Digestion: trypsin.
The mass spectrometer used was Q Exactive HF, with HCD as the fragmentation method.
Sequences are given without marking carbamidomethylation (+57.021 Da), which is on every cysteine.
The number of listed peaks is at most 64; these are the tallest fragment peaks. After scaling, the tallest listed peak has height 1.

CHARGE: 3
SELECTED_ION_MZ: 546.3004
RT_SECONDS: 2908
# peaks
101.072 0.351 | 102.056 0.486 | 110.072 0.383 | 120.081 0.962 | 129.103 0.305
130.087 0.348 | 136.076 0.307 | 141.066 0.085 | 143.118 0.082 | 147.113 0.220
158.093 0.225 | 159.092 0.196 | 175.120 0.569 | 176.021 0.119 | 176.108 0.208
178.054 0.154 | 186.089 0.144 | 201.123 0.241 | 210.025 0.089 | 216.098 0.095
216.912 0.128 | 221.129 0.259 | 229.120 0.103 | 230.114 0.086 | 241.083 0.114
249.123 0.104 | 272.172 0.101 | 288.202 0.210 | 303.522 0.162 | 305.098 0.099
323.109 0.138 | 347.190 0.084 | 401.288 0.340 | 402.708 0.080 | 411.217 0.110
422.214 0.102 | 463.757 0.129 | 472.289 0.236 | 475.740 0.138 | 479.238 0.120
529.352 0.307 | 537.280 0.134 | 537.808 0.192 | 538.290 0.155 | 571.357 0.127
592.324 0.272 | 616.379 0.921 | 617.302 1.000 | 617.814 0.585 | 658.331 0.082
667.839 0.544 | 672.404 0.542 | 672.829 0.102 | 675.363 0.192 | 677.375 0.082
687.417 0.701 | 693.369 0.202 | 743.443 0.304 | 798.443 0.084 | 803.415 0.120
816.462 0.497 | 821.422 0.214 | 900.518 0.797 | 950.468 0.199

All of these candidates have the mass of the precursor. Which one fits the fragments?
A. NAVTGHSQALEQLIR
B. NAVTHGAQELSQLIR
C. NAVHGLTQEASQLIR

Candidate C. b and y ions matched to peaks: 5 for A, 6 for B and 17 for C.

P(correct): 0.99
Ion assignments: {"y1": 175.120, "y2": 288.202, "y3": 401.288, "y4": 529.352, "y5": 616.379, "y6": 687.417, "y7": 816.462, "b2": 186.089, "b4": 422.214, "b5": 479.238, "b6": 592.324, "b7": 693.369, "b7^2+": 347.190, "b8": 821.422, "b8^2+": 411.217, "b9": 950.468, "b9^2+": 475.740, "y7-H2O": 798.443, "y8-H2O^2+": 463.757, "b7-H2O": 675.363, "b8-H2O": 803.415, "b8-NH3^2+": 402.708, "a2": 158.093, "imm(Q)": 101.072, "imm(E)": 102.056, "imm(H)": 110.072}